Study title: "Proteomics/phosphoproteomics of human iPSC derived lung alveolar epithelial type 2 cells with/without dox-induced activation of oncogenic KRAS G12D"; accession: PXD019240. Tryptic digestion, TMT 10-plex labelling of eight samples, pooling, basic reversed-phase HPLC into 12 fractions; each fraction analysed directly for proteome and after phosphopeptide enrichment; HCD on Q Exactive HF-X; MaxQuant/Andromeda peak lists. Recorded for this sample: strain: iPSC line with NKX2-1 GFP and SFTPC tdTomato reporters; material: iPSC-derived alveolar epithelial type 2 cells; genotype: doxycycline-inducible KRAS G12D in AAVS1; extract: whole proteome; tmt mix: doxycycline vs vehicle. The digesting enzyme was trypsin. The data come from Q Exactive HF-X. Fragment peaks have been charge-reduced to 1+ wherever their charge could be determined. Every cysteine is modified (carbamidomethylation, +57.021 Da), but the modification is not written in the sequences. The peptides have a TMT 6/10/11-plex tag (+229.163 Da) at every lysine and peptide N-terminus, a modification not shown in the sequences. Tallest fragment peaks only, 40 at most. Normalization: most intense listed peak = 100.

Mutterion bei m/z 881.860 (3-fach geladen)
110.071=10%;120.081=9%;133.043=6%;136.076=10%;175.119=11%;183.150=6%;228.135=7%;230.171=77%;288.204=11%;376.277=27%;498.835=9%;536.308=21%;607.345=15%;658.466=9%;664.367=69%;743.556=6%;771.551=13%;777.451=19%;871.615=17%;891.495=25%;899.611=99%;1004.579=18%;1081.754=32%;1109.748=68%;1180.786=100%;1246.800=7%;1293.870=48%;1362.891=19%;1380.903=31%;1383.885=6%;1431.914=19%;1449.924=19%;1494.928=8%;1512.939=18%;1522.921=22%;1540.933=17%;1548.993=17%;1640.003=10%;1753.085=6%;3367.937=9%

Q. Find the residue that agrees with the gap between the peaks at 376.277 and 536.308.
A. gap=160.031; residue=cysteine (C) with carbamidomethylation; residue mass=160.031

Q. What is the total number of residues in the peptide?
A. A total of 18 residues.

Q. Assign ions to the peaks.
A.
376.277 → y1 +K
536.308 → y2 +C
607.345 → y3 +A
664.367 → y4 +G
777.451 → y5 +I
891.495 → y6 +N
1004.579 → y7 +L
658.466 → b2 +AK
771.551 → b3 +L
899.611 → b4 +Q
498.835 → b5^2 +P
1109.748 → b6 +I
1180.786 → b7 +A
1293.870 → b8 +L
1380.903 → b9 +S
1540.933 → b10 +C
1640.003 → b11 +V
1753.085 → b12 +L
1362.891 → b9-H2O
1522.921 → b10-H2O
743.556 → a3
871.615 → a4
1081.754 → a6
1512.939 → a10
228.135 → internal LN
133.043 → C(cam) immonium
230.171 → cleaved tag

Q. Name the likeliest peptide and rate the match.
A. {"AKLQPIALSCVLNIGACK": "99%"}